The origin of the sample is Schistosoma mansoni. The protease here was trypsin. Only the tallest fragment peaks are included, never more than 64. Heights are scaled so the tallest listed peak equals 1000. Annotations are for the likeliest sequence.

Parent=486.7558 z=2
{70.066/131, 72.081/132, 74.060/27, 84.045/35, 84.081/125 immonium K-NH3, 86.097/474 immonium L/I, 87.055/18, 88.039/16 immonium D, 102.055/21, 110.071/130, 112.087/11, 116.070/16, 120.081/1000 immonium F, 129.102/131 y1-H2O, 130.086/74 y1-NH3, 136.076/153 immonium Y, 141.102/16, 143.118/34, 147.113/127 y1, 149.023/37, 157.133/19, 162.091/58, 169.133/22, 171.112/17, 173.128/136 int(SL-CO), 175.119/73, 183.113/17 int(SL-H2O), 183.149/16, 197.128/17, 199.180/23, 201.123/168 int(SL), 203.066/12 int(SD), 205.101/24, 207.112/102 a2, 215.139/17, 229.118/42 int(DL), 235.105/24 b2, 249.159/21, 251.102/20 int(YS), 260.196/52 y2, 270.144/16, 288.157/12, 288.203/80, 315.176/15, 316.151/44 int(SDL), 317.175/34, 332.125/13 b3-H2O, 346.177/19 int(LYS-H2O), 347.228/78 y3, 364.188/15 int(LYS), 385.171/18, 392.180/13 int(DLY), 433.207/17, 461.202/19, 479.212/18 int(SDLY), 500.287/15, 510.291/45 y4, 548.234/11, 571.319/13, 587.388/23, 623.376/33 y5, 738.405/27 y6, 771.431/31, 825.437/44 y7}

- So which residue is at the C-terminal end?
  It is lysine (K).

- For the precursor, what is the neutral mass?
  By the relation M = (m/z − 1.00728) × 2, M is 971.497 Da.

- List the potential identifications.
    FSDLYSLK: 99%

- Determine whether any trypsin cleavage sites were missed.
  There are none.

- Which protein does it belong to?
  calcium/calmodulin-dependent protein kinase (A0A3Q0KCB8), residues 8 to 15; it is shared, with other genes numbering 1.